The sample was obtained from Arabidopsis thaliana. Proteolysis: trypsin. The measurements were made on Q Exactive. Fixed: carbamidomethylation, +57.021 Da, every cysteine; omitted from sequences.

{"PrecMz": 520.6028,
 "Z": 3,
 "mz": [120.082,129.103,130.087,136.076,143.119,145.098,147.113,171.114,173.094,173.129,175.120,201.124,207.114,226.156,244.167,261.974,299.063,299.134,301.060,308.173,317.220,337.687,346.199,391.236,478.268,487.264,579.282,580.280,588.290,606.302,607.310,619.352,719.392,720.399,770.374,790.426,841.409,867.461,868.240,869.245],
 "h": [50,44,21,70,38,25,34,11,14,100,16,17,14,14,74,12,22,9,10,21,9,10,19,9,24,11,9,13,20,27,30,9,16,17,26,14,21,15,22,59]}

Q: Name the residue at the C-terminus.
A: K, that is, lysine.

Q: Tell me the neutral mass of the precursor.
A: From (m/z − 1.00728) × 3 we get 1558.787 Da.

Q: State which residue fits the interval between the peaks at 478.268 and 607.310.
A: The gap amounts to 129.042; the matching residue is glutamate (E) at residue mass 129.043.

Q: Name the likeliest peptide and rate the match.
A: LGHPNSLAYESFPK (almost certain)

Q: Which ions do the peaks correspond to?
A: 120.082: imm. F | 129.103: y1-H2O | 130.087: y1-NH3 | 136.076: imm. Y | 143.119: a2 | 147.113: y1 | 171.114: b2 | 173.129: internal-SL-CO | 201.124: internal-SL | 226.156: y2-H2O | 244.167: y2 | 299.134: internal-PNS | 308.173: b3 | 391.236: y3 | 478.268: y4 | 588.290: b6-H2O | 606.302: b6 | 607.310: y5 | 719.392: b7 | 770.374: y6 | 790.426: b8 | 841.409: y7

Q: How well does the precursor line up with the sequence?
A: m/z calculated: 520.5999. Resulting error: +5.5 ppm.

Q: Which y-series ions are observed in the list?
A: y1, y2, y3, y4, y5, y6 and y7.

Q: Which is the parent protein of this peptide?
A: Leucine--tRNA ligase, chloroplastic/mitochondrial (EMB2369, Q9XEA0), residues 880 to 893; it is shared, with other genes numbering 4.